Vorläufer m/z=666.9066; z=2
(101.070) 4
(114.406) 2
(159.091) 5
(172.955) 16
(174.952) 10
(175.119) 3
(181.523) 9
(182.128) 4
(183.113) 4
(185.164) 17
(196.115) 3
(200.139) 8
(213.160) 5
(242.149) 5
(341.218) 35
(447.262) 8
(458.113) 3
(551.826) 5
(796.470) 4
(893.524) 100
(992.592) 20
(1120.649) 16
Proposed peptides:
  VIQVPTFLFIR (confidence 99%)
Modified residues: none
Formula: C66H105N15O14
Calculated monoisotopic mass: 1331.7965 Da
Matched intensity: 78%
Backbone bonds with an ion: 5 of 10
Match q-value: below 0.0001
Measured neutral mass: 1331.799 Da
Interpreted peaks:
175.119 y1
796.470 y6
893.524 y7
447.262 y7++
992.592 y8
1120.649 y9
213.160 b2
341.218 b3
551.826 y9-H2O++
185.164 a2
242.149 int(IQ)
101.070 imm Q

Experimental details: Organism: Lathyrus oleraceus. Sample conditions: material: chloroplast membrane fraction; extract: sucrose gradient membrane fraction, in-gel tryptic digest. The proteins had been digested by trypsin. Mass spectrometer used: Orbitrap Eclipse.